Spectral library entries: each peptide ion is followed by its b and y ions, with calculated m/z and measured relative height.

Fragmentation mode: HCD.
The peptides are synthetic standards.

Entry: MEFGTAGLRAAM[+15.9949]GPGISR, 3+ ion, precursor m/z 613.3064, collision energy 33
Peak: 789.414, Intensity: 999 (y16^2); Peak: 715.880, Intensity: 644 (y15^2); Peak: 261.090, Intensity: 548 (b2); Peak: 601.327, Intensity: 247 (y12^2);
Peak: 636.846, Intensity: 247 (y13^2); Peak: 853.936, Intensity: 247 (y17^2); Peak: 687.370, Intensity: 193 (y14^2); Peak: 586.331, Intensity: 64 (y6);
Peak: 175.119, Intensity: 54 (y1); Peak: 408.159, Intensity: 32 (b3); Peak: 516.274, Intensity: 32 (y10^2); Peak: 529.309, Intensity: 32 (y5);
Peak: 262.151, Intensity: 21 (y2); Peak: 572.816, Intensity: 21 (y11^2); Peak: 804.403, Intensity: 21 (y8); Peak: 875.440, Intensity: 21 (y9);
Peak: 733.366, Intensity: 11 (y7)

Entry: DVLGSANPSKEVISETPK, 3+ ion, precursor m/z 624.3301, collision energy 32
Peak: 772.402, Intensity: 999 (y15^2); Peak: 828.944, Intensity: 939 (y16^2); Peak: 215.103, Intensity: 669 (b2); Peak: 244.166, Intensity: 430 (y2);
Peak: 743.891, Intensity: 340 (y14^2); Peak: 674.372, Intensity: 260 (y6); Peak: 561.288, Intensity: 220 (y5); Peak: 1214.663, Intensity: 200 (y11);
Peak: 607.835, Intensity: 180 (y11^2); Peak: 345.213, Intensity: 120 (y3); Peak: 664.856, Intensity: 120 (y12^2); Peak: 763.888, Intensity: 120 (b15^2);
Peak: 902.483, Intensity: 120 (y8); Peak: 700.375, Intensity: 90 (y13^2); Peak: 328.187, Intensity: 70 (b3); Peak: 1098.543, Intensity: 60 (b11);
Peak: 1030.578, Intensity: 50 (y9); Peak: 1117.610, Intensity: 50 (y10); Peak: 147.113, Intensity: 40 (y1); Peak: 474.256, Intensity: 30 (y4);
Peak: 543.277, Intensity: 30 (b6); Peak: 655.851, Intensity: 30 (b13^2); Peak: 1197.611, Intensity: 30 (b12); Peak: 385.208, Intensity: 10 (b4);
Peak: 549.775, Intensity: 10 (b11^2); Peak: 1328.706, Intensity: 10 (y12)

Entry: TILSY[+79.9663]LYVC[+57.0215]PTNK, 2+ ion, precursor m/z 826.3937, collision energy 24
Peak: 719.328, Intensity: 999 (y11^2); Peak: 619.287, Intensity: 689 (y5); Peak: 1324.564, Intensity: 599 (y10); Peak: 215.139, Intensity: 579 (b2);
Peak: 881.419, Intensity: 400 (y7); Peak: 459.256, Intensity: 380 (y4); Peak: 1437.648, Intensity: 300 (y11); Peak: 994.503, Intensity: 290 (y8);
Peak: 718.355, Intensity: 270 (y6); Peak: 328.223, Intensity: 190 (b3); Peak: 1237.532, Intensity: 180 (y9); Peak: 1033.501, Intensity: 130 (b8);
Peak: 662.786, Intensity: 120 (y10^2); Peak: 658.285, Intensity: 60 (b5); Peak: 771.369, Intensity: 50 (b6); Peak: 934.432, Intensity: 50 (b7);
Peak: 261.156, Intensity: 40 (y2); Peak: 147.113, Intensity: 30 (y1)

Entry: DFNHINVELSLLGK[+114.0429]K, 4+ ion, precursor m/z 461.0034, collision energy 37
Peak: 446.272, Intensity: 999 (y3); Peak: 559.356, Intensity: 829 (y4); Peak: 389.251, Intensity: 699 (y2); Peak: 514.204, Intensity: 470 (b4);
Peak: 741.331, Intensity: 470 (b6); Peak: 840.400, Intensity: 400 (b7); Peak: 969.442, Intensity: 350 (b8); Peak: 759.472, Intensity: 340 (y6);
Peak: 627.289, Intensity: 330 (b5); Peak: 147.113, Intensity: 290 (y1); Peak: 672.440, Intensity: 180 (y5); Peak: 263.103, Intensity: 80 (b2);
Peak: 872.556, Intensity: 60 (y7); Peak: 420.704, Intensity: 50 (b7^2); Peak: 371.169, Intensity: 40 (b6^2); Peak: 1082.526, Intensity: 40 (b9);
Peak: 1169.559, Intensity: 40 (b10)

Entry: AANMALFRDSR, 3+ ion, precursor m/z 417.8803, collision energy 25
Peak: 555.280, Intensity: 999 (y9^2); Peak: 262.151, Intensity: 360 (y2); Peak: 590.798, Intensity: 310 (y10^2); Peak: 498.258, Intensity: 210 (y8^2);
Peak: 432.738, Intensity: 190 (y7^2); Peak: 143.081, Intensity: 160 (b2); Peak: 397.219, Intensity: 70 (y6^2); Peak: 257.124, Intensity: 50 (b3);
Peak: 175.119, Intensity: 30 (y1); Peak: 340.677, Intensity: 20 (y5^2)

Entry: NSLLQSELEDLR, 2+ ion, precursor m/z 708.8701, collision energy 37
Peak: 288.203, Intensity: 999 (y2); Peak: 315.166, Intensity: 639 (b3); Peak: 861.431, Intensity: 370 (y7); Peak: 202.082, Intensity: 340 (b2);
Peak: 989.490, Intensity: 290 (y8); Peak: 1102.574, Intensity: 280 (y9); Peak: 175.119, Intensity: 170 (y1); Peak: 645.357, Intensity: 150 (y5);
Peak: 403.230, Intensity: 110 (y3); Peak: 774.399, Intensity: 80 (y6); Peak: 532.273, Intensity: 60 (y4); Peak: 1215.658, Intensity: 50 (y10);
Peak: 428.250, Intensity: 30 (b4)

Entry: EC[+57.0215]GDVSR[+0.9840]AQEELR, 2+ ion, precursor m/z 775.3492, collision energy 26
Peak: 745.384, Intensity: 999 (y6); Peak: 989.501, Intensity: 829 (y8); Peak: 674.347, Intensity: 410 (y5); Peak: 546.288, Intensity: 320 (y4);
Peak: 290.081, Intensity: 210 (b2); Peak: 902.469, Intensity: 210 (y7); Peak: 417.246, Intensity: 200 (y3); Peak: 561.197, Intensity: 200 (b5);
Peak: 1260.618, Intensity: 200 (y11); Peak: 288.203, Intensity: 170 (y2); Peak: 1088.569, Intensity: 170 (y9); Peak: 175.119, Intensity: 150 (y1);
Peak: 462.129, Intensity: 140 (b4); Peak: 710.828, Intensity: 100 (y12^2); Peak: 648.229, Intensity: 50 (b6); Peak: 1203.596, Intensity: 50 (y10);
Peak: 347.102, Intensity: 20 (b3); Peak: 805.315, Intensity: 20 (b7); Peak: 876.352, Intensity: 20 (b8); Peak: 495.254, Intensity: 10 (y8^2);
Peak: 544.788, Intensity: 10 (y9^2); Peak: 1004.410, Intensity: 10 (b9)

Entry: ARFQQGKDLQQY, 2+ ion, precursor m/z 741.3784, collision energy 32
Peak: 931.474, Intensity: 999 (b8); Peak: 631.331, Intensity: 699 (b5); Peak: 466.241, Intensity: 599 (b8^2); Peak: 503.272, Intensity: 539 (b4);
Peak: 1172.617, Intensity: 490 (b10); Peak: 816.448, Intensity: 430 (b7); Peak: 688.353, Intensity: 410 (b6); Peak: 1044.558, Intensity: 400 (b9);
Peak: 586.812, Intensity: 340 (b10^2); Peak: 310.140, Intensity: 330 (y2); Peak: 522.783, Intensity: 260 (b9^2); Peak: 182.081, Intensity: 250 (y1);
Peak: 650.841, Intensity: 250 (b11^2); Peak: 228.146, Intensity: 240 (b2); Peak: 375.214, Intensity: 140 (b3); Peak: 438.198, Intensity: 60 (y3);
Peak: 851.426, Intensity: 50 (y7); Peak: 408.727, Intensity: 20 (b7^2); Peak: 551.282, Intensity: 20 (y4); Peak: 794.404, Intensity: 20 (y6);
Peak: 979.484, Intensity: 20 (y8); Peak: 1254.611, Intensity: 20 (y10); Peak: 490.246, Intensity: 10 (y8^2)

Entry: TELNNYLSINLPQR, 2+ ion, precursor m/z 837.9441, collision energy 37
Peak: 827.473, Intensity: 999 (y7); Peak: 940.557, Intensity: 919 (y8); Peak: 231.098, Intensity: 749 (b2); Peak: 400.230, Intensity: 749 (y3);
Peak: 627.357, Intensity: 370 (y5); Peak: 1103.621, Intensity: 370 (y9); Peak: 1217.664, Intensity: 270 (y10); Peak: 175.119, Intensity: 240 (y1);
Peak: 740.441, Intensity: 240 (y6); Peak: 513.314, Intensity: 200 (y4); Peak: 1331.707, Intensity: 200 (y11); Peak: 344.182, Intensity: 80 (b3);
Peak: 1444.791, Intensity: 70 (y12); Peak: 458.225, Intensity: 50 (b4); Peak: 303.178, Intensity: 40 (y2); Peak: 735.331, Intensity: 40 (b6)

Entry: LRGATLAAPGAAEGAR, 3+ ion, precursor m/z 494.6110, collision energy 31
Peak: 364.688, Intensity: 999 (y8^2); Peak: 728.369, Intensity: 739 (y8); Peak: 631.316, Intensity: 589 (y7); Peak: 754.457, Intensity: 579 (b8);
Peak: 683.420, Intensity: 500 (b7); Peak: 612.383, Intensity: 200 (b6); Peak: 503.257, Intensity: 180 (y5); Peak: 574.294, Intensity: 180 (y6);
Peak: 303.178, Intensity: 110 (y3); Peak: 432.220, Intensity: 90 (y4); Peak: 499.299, Intensity: 50 (b5); Peak: 799.406, Intensity: 50 (y9);
Peak: 175.119, Intensity: 40 (y1); Peak: 400.206, Intensity: 40 (y9^2); Peak: 342.214, Intensity: 30 (b7^2); Peak: 306.695, Intensity: 20 (b6^2);
Peak: 908.531, Intensity: 10 (b10)

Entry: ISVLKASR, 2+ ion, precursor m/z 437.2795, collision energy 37
Peak: 574.367, Intensity: 999 (y5); Peak: 461.283, Intensity: 809 (y4); Peak: 760.468, Intensity: 659 (y7); Peak: 333.188, Intensity: 430 (y3);
Peak: 673.436, Intensity: 390 (y6); Peak: 380.737, Intensity: 260 (y7^2); Peak: 201.123, Intensity: 210 (b2); Peak: 175.119, Intensity: 180 (y1);
Peak: 287.687, Intensity: 170 (y5^2); Peak: 262.151, Intensity: 90 (y2); Peak: 231.145, Intensity: 60 (y4^2); Peak: 337.221, Intensity: 60 (y6^2);
Peak: 300.192, Intensity: 50 (b3)

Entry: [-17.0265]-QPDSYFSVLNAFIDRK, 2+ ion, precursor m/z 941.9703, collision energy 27
Peak: 418.241, Intensity: 999 (y3); Peak: 976.557, Intensity: 629 (y8); Peak: 303.214, Intensity: 619 (y2); Peak: 1162.658, Intensity: 609 (y10);
Peak: 574.214, Intensity: 599 (b5); Peak: 1205.547, Intensity: 420 (b11); Peak: 863.473, Intensity: 400 (y7); Peak: 1309.726, Intensity: 400 (y11);
Peak: 721.283, Intensity: 330 (b6); Peak: 678.393, Intensity: 320 (y5); Peak: 780.414, Intensity: 300 (y13^2); Peak: 411.151, Intensity: 280 (b4);
Peak: 531.325, Intensity: 240 (y4); Peak: 749.430, Intensity: 230 (y6); Peak: 1075.626, Intensity: 210 (y9); Peak: 655.367, Intensity: 200 (y11^2);
Peak: 1020.467, Intensity: 150 (b9); Peak: 808.315, Intensity: 130 (b7); Peak: 147.113, Intensity: 100 (y1)

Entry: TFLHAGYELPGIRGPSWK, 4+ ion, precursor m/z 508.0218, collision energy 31
Peak: 499.283, Intensity: 999 (y9^2); Peak: 556.627, Intensity: 260 (y15^3); Peak: 333.192, Intensity: 220 (y2); Peak: 997.558, Intensity: 190 (y9);
Peak: 765.907, Intensity: 180 (y14^2); Peak: 919.431, Intensity: 160 (b8); Peak: 147.113, Intensity: 130 (y1); Peak: 555.825, Intensity: 130 (y10^2);
Peak: 730.399, Intensity: 130 (y6); Peak: 594.321, Intensity: 110 (y16^3); Peak: 450.756, Intensity: 90 (y8^2); Peak: 790.388, Intensity: 80 (b7);
Peak: 643.344, Intensity: 70 (y17^3); Peak: 249.123, Intensity: 60 (b2); Peak: 620.346, Intensity: 60 (y11^2); Peak: 570.303, Intensity: 50 (b5);
Peak: 627.325, Intensity: 50 (b6); Peak: 900.505, Intensity: 50 (y8); Peak: 834.436, Intensity: 40 (y15^2); Peak: 574.298, Intensity: 30 (y5);
Peak: 701.878, Intensity: 30 (y12^2); Peak: 460.219, Intensity: 20 (b8^2); Peak: 628.325, Intensity: 20 (b17^3); Peak: 843.484, Intensity: 20 (y7);
Peak: 1110.642, Intensity: 20 (y10); Peak: 422.245, Intensity: 10 (y7^2); Peak: 756.902, Intensity: 10 (b14^2); Peak: 1032.515, Intensity: 10 (b9)

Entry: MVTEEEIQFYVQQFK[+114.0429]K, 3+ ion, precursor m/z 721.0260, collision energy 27
Peak: 965.981, Intensity: 999 (y14^2); Peak: 231.116, Intensity: 500 (b2); Peak: 792.436, Intensity: 480 (y5); Peak: 891.505, Intensity: 420 (y6);
Peak: 1054.568, Intensity: 390 (y7); Peak: 1201.636, Intensity: 330 (y8); Peak: 1329.695, Intensity: 240 (y9); Peak: 664.378, Intensity: 230 (y4);
Peak: 536.319, Intensity: 190 (y3); Peak: 850.936, Intensity: 170 (y12^2); Peak: 719.292, Intensity: 150 (b6); Peak: 1015.515, Intensity: 150 (y15^2);
Peak: 147.113, Intensity: 140 (y1); Peak: 915.457, Intensity: 140 (y13^2); Peak: 1107.503, Intensity: 140 (b9); Peak: 960.434, Intensity: 130 (b8);
Peak: 389.251, Intensity: 120 (y2); Peak: 332.164, Intensity: 80 (b3); Peak: 832.376, Intensity: 80 (b7); Peak: 721.893, Intensity: 70 (y10^2);
Peak: 527.788, Intensity: 60 (y7^2); Peak: 1442.779, Intensity: 60 (y10); Peak: 446.256, Intensity: 50 (y6^2); Peak: 786.414, Intensity: 50 (y11^2);
Peak: 461.206, Intensity: 40 (b4); Peak: 601.322, Intensity: 40 (y8^2); Peak: 1270.566, Intensity: 40 (b10); Peak: 590.249, Intensity: 30 (b5)